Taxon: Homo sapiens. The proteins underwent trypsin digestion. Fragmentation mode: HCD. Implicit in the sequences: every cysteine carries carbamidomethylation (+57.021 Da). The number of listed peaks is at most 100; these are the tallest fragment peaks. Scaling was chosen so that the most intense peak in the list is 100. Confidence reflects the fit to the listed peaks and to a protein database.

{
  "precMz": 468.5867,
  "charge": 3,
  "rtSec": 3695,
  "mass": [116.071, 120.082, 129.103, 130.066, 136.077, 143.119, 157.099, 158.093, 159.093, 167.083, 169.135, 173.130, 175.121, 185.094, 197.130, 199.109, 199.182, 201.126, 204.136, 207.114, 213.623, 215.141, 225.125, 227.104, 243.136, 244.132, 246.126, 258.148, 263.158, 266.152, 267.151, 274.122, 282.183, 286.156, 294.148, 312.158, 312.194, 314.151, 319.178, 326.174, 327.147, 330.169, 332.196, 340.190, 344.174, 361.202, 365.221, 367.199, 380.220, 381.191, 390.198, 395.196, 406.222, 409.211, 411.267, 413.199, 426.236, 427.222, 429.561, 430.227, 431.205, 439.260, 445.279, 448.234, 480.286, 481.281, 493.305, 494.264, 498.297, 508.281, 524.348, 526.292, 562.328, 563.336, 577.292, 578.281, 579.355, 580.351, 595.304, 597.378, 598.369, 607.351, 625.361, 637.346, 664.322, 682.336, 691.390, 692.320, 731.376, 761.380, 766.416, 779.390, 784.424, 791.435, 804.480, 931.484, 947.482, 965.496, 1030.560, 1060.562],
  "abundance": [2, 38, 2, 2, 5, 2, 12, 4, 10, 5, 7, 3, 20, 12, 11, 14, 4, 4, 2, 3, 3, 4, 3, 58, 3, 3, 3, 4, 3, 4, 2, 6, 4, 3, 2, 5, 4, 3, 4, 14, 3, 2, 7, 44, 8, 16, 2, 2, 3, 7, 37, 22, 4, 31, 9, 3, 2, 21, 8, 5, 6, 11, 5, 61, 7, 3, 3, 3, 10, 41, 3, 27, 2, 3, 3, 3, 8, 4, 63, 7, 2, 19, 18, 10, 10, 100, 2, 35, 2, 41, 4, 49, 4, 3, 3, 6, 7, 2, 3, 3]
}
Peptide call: VPELSVPSFSWR
Chance of being right: 0.99
Lower-ranked matches: none in contention
Modifications: none
Calculated mass: 1402.7245 Da
Error: +9.8 ppm
Matched intensity: 76%
Protein: Metallophosphoesterase 1 (MPPE1, Q53F39)
Residues: 316-327
Neutral mass: 1402.738 Da
Residues whose order the peaks leave open: V1-P2
Peaks accounted for: y1 (175.121), y2 (361.202), y3 (448.234), y4 (595.304), y5 (682.336), y6 (779.390), y6²⁺ (390.198), y8 (965.496), b2 (197.130), b3 (326.174), b4 (439.260), b5 (526.292), b6 (625.361), y1-NH3 (158.093), y2-NH3 (344.174), y3-H2O (430.227), y3-NH3 (431.205), y4-H2O (577.292), y4-NH3 (578.281), y5-H2O (664.322), y6-H2O (761.380), y6-H2O²⁺ (381.191), y8-H2O (947.482), y9-H2O (1060.562), b5-H2O (508.281), b6-H2O (607.351), b8-H2O (791.435), a2 (169.135), a5 (498.297), int PS-CO (157.099), int PS-H2O (167.083), int LS-CO (173.130), int PS (185.094), int PE-CO (199.109), int LS (201.126), int EL-CO (215.141), int EL-H2O (225.125), int PE (227.104), int EL (243.136), int SW-CO (246.126), int SW (274.122), int ELS-H2O (312.158), int ELS (330.169), int PEL (340.190), int PELS (427.222), imm(F) (120.082), imm(W) (159.093)